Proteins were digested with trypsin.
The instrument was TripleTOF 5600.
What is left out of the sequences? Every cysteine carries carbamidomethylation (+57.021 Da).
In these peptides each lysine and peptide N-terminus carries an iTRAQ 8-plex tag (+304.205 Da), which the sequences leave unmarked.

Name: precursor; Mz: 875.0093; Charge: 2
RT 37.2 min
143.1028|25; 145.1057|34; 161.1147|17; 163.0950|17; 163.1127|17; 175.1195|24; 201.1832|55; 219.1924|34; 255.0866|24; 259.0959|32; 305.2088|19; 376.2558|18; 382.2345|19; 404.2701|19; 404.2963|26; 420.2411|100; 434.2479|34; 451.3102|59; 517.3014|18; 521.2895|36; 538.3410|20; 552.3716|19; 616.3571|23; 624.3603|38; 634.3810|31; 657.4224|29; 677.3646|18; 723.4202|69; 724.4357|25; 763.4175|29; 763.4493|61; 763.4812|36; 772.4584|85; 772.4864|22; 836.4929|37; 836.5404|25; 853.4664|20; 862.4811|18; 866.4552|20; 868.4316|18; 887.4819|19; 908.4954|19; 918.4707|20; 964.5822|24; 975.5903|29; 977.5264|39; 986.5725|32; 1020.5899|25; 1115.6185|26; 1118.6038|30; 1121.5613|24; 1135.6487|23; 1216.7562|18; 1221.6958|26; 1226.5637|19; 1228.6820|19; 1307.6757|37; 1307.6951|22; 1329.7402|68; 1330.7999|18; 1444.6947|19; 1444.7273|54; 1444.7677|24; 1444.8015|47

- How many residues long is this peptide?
  Its length is 14 residues.

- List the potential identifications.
    DTLEVDAALIATGR (prob. 99%)

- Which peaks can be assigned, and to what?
  175.1195 is y1; 420.2411 is b1; 517.3014 is y5; 521.2895 is b2; 616.3571 is b3-18; 634.3810 is b3; 763.4175 is b4; 772.4584 is y8; 862.4811 is b5; 887.4819 is y9; 977.5264 is b6; 986.5725 is y10; 1115.6185 is y11; 1228.6820 is y12; 1329.7402 is y13

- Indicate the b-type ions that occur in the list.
  b1, b2, b3, b4, b5 and b6.

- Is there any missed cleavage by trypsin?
  Zero missed sites.

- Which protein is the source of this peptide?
  dihydrolipoyl dehydrogenase (Ahy_B01g055548, A0A445AWI7), residues 387 to 400; number of other genes with the same peptide: 1.